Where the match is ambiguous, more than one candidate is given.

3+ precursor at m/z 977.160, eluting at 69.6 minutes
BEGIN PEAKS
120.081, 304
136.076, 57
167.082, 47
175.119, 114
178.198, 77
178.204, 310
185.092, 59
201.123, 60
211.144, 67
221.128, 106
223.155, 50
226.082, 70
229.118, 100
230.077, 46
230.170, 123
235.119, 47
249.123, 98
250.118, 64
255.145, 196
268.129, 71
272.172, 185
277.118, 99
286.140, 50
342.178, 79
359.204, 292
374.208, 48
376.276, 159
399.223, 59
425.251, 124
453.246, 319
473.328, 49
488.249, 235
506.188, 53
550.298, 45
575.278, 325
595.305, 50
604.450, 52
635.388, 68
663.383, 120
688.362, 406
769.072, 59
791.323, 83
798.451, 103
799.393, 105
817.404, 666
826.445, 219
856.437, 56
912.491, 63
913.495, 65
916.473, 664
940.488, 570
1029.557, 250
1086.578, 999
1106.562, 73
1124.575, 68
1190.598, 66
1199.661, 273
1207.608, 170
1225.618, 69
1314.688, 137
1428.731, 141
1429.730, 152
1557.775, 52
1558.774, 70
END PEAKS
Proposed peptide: TTLHPLYNPSTFENDLGLVELSESPR - 99%
Molecular formula: C130H201N33O44
Explained intensity: 87%
Backbone bonds with an ion: 21 of 25
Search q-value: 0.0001
Protein: Mannan-binding lectin serine protease 1 (Masp1, P98064)
Residues: 543-568
Taxon: Mus musculus
Observed mass: 2928.458 Da
Residues the ladder does not order: T1-H4, P9-S10
Peak labels: {"175.119": "y1 +R", "272.172": "y2 +P", "359.204": "y3 +S", "488.249": "y4 +E", "575.278": "y5 +S", "688.362": "y6 +L", "817.404": "y7 +E", "916.473": "y8 +V", "1029.557": "y9 +L", "1086.578": "y10 +G", "1199.661": "y11 +L", "1314.688": "y12 +D", "1428.731": "y13 +N", "1557.775": "y14 +E", "453.246": "b4", "550.298": "b5 +P", "663.383": "b6 +L", "826.445": "b7 +Y", "940.488": "b8 +N", "1124.575": "b10 +PS", "1225.618": "b11 +T", "255.145": "y2-NH3", "342.178": "y3-NH3", "799.393": "y7-H2O", "185.092": "b2-H2O", "1106.562": "b10-H2O", "1207.608": "b11-H2O", "425.251": "a4", "635.388": "a6", "798.451": "a7", "912.491": "a8", "201.123": "internal LS", "211.144": "internal PL", "221.128": "internal TF-CO", "229.118": "internal DL", "230.077": "internal ND", "235.119": "internal HP", "249.123": "internal TF", "268.129": "internal PST-H2O", "277.118": "internal FE", "286.140": "internal PST", "374.208": "internal PLY", "399.223": "internal DLGL", "506.188": "internal FEND", "120.081": "imm(F)", "136.076": "imm(Y)", "913.495": "a8 M+1", "1429.730": "y13 M+1", "1558.774": "y14 M+1"}

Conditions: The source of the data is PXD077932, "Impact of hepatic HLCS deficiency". Derived from Mus musculus. The sample: run type: fraction series; material: liver; genotype: Hlcs floxed; time: 24 h fasted; tmt mix: eGFP-injected control and iCre-injected Hlcs liver knockout; fraction: 18. Cleavage enzyme: trypsin. Spectra were acquired by HCD fragmentation; the instrument was Orbitrap Fusion Lumos.